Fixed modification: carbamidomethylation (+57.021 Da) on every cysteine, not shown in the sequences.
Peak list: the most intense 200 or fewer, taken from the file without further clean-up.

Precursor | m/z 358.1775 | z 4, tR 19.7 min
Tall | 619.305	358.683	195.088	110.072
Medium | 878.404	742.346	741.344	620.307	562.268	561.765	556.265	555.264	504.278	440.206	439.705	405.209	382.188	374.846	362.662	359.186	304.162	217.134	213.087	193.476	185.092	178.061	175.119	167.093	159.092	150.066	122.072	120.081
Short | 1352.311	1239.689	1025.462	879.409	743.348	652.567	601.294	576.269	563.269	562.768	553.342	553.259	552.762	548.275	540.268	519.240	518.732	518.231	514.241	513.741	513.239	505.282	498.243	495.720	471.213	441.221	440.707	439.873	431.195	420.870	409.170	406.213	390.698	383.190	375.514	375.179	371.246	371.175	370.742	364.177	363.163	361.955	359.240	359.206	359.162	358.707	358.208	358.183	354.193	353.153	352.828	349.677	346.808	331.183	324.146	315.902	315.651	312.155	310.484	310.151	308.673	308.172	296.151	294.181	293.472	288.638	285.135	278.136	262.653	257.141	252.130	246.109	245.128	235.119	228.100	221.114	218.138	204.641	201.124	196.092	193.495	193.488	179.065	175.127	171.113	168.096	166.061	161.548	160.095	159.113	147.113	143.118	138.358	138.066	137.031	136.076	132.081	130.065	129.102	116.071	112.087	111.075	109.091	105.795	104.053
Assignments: [(110.072, "immonium H"), (111.075, "immonium H 13C"), (112.087, "immonium R-NH3"), (120.081, "immonium F"), (143.118, "a2"), (159.092, "immonium W"), (160.095, "immonium W 13C"), (167.093, "int GH-CO"), (168.096, "int GH-CO 13C"), (171.113, "b2"), (175.119, "y1"), (195.088, "int GH"), (196.092, "int GH 13C"), (217.134, "int PF-CO"), (218.138, "int PF-CO 13C"), (221.114, "y3 2+"), (235.119, "int HP"), (245.128, "int PF"), (257.141, "int FH-CO"), (278.136, "y5 2+"), (285.135, "int FH"), (293.472, "y7 3+"), (296.151, "int HW-CO"), (304.162, "y2"), (308.172, "b3"), (315.651, "y10 4+"), (315.902, "y10 4+ 13C"), (324.146, "int HW"), (362.662, "y6-NH3 2+"), (363.163, "y6-NH3 2+ 13C"), (371.175, "y6 2+"), (374.846, "y9 3+"), (375.179, "y9 3+ 13C"), (375.514, "y9 3+ 13C2"), (382.188, "int HPF"), (383.190, "int HPF 13C"), (431.195, "y7-NH3 2+"), (439.705, "y7 2+"), (440.206, "y7 2+ 13C"), (440.707, "y7 2+ 13C2"), (441.221, "y3"), (471.213, "int FHW"), (498.243, "y4"), (513.239, "y8 2+"), (513.741, "y8 2+ 13C"), (514.241, "y8 2+ 13C2"), (552.762, "y9-H2O 2+"), (555.264, "y5"), (556.265, "y5 13C"), (561.765, "y9 2+"), (562.268, "y9 2+ 13C"), (562.768, "y9 2+ 13C2"), (563.269, "y9 2+ 13C3"), (741.344, "y6"), (742.346, "y6 13C"), (743.348, "y6 13C2"), (878.404, "y7"), (879.409, "y7 13C"), (1025.462, "y8")]
Sequence: LGHPFHWGGHER
Certainty: 99%
Also possible: -
Formula: C66H88N22O15; Monoisotopic mass: 1428.6800 Da; Backbone bonds with an ion: 10 of 11; From protein: Histidine-rich glycoprotein (HRG, P04196); Protein's organism: Homo sapiens; Neutral mass: 1428.681 Da; Stretches of unproven order: L1-G2

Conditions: Derived from Homo sapiens. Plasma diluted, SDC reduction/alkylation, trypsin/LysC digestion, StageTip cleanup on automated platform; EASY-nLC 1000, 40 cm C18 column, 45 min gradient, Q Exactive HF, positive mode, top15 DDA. Recorded for this sample: material: blood plasma. The technique used to fragment the peptides was HCD.